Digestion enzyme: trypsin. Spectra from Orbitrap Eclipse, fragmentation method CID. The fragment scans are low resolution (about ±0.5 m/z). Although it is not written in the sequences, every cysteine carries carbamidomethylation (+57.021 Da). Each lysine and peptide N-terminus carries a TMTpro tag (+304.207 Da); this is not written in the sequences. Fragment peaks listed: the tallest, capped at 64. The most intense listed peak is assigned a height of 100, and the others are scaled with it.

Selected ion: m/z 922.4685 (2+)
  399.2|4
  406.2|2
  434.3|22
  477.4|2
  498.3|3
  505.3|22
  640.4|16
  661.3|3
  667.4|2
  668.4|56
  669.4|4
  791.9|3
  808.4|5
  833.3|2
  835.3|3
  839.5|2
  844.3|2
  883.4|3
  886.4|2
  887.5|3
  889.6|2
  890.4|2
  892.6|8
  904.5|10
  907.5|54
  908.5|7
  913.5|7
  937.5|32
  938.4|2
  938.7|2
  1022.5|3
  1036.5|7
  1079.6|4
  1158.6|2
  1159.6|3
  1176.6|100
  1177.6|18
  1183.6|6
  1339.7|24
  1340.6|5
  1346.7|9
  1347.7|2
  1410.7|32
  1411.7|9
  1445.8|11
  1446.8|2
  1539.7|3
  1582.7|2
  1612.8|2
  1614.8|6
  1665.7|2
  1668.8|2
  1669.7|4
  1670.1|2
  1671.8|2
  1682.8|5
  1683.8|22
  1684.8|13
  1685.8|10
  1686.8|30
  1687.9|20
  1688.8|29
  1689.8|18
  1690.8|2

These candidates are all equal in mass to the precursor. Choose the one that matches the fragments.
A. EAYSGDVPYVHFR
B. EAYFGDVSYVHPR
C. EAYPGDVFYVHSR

EAYPGDVFYVHSR, listed as C.

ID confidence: 99%
Ions assigned:
m/z 399.2: y3
m/z 406.2: a1
m/z 434.3: b1
m/z 477.4: a2
m/z 498.3: y4
m/z 505.3: b2
m/z 640.4: a3
m/z 661.3: y5
m/z 668.4: b3
m/z 669.4: b3+i
m/z 791.9: b11²⁺
m/z 808.4: y6
m/z 890.4: y7-NH3
m/z 907.5: y7
m/z 908.5: y7+i
m/z 913.5: precursor-H2O²⁺
m/z 937.5: b6
m/z 938.4: b6+i
m/z 1022.5: y8
m/z 1036.5: b7
m/z 1079.6: y9
m/z 1158.6: y10-H2O
m/z 1159.6: y10-NH3
m/z 1176.6: y10
m/z 1177.6: y10+i
m/z 1183.6: b8
m/z 1339.7: y11
m/z 1340.6: y11+i
m/z 1346.7: b9
m/z 1347.7: b9+i
m/z 1410.7: y12
m/z 1411.7: y12+i
m/z 1445.8: b10
m/z 1446.8: b10+i
m/z 1582.7: b11
m/z 1669.7: b12